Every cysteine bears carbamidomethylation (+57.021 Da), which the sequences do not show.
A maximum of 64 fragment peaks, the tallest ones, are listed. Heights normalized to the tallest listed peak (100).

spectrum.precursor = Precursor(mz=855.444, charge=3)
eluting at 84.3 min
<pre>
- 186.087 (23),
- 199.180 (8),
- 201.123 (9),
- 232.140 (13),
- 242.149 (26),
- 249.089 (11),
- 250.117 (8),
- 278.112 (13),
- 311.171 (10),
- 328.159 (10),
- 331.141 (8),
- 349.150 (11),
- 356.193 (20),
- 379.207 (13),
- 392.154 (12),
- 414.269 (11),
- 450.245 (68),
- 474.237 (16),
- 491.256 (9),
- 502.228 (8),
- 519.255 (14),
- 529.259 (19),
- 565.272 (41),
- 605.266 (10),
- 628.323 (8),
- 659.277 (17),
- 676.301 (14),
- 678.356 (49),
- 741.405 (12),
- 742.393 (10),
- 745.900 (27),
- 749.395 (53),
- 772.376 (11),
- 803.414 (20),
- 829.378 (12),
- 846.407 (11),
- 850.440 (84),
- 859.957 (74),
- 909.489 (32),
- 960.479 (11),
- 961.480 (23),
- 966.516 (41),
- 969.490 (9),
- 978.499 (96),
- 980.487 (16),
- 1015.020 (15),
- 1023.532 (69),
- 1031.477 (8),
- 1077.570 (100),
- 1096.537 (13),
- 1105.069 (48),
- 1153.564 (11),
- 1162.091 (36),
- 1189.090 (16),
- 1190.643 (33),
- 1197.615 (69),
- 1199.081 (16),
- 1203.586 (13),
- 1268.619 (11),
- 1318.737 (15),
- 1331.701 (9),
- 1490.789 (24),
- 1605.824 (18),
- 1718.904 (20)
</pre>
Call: AVANYNNVLDGDKIVQTAIDAFGR
Confidence: 99%
Modified residues: none
Calculated monoisotopic mass: 2563.3031 Da
Bond coverage: 20 of 23
Protein match: Peroxisomal multifunctional enzyme type 2 (100123018, A0A7M7G8S9)
Location: 70-93
Species: Nasonia vitripennis
Ions assigned: 186.087 int(AN) | 232.140 y2 | 242.149 b3 | 250.117 int(NY-CO) | 278.112 int(NY) | 328.159 int(NNV) | 349.150 int(ANY) | 356.193 b4 | 379.207 y3 | 392.154 int(NYN) | 450.245 y4 | 502.228 b5-NH3 | 519.255 b5 | 565.272 y5 | 678.356 y6 | 745.900 y14^2 | 749.395 y7 | 803.414 y15^2 | 829.378 b8-NH3 | 846.407 b8 | 850.440 y8 | 859.957 y16^2 | 909.489 y17^2 | 960.479 y9-H2O | 961.480 y9-NH3 | 966.516 y18^2 | 978.499 y9 | 1015.020 y19-NH3^2 | 1023.532 y19^2 | 1077.570 y10 | 1105.069 y20^2 | 1153.564 y21-NH3^2 | 1162.091 y21^2 | 1189.090 y22-NH3^2 | 1190.643 y11 | 1197.615 y22^2 | 1318.737 y12 | 1490.789 y14 | 1605.824 y15 | 1718.904 y16

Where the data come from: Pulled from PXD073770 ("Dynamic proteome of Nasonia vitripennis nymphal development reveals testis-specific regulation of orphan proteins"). The specimen is from Nasonia vitripennis. Proteins were subjected to digestion with trypsin. The peptides were measured on Q Exactive HF.